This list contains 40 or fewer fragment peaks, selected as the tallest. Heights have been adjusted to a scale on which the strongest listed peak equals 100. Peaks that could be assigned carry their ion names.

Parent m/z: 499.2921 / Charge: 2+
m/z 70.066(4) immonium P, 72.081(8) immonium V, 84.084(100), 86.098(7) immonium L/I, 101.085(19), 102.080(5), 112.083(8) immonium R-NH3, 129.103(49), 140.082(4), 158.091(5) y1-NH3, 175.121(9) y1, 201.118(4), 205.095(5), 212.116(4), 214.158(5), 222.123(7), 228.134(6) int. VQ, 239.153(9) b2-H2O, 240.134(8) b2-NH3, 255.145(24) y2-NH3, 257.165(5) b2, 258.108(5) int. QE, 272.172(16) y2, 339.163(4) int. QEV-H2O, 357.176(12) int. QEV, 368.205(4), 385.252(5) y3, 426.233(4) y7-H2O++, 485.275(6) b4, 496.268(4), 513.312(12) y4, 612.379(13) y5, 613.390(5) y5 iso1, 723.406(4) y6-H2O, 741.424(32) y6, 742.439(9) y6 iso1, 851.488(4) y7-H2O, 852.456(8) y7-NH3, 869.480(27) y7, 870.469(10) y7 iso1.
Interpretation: KQEVQLPR (almost certain)
Theoretical neutral mass: 996.5716 Da
Mass error: -2.0 ppm
Bonds covered: 7 of 7
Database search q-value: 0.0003
Taxon: Apis mellifera
Order not fixed by the main ion series: none

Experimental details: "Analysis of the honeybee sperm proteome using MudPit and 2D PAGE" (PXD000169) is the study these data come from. Sample source (organism): Apis mellifera. The study catalogues the proteins of honeybee sperm. Sperm was separated from seminal fluid of pooled ejaculates from sexually mature males and analysed by 2D PAGE with LC-MS of spots and by gel-free MudPIT. Peptides were produced with trypsin as the protease.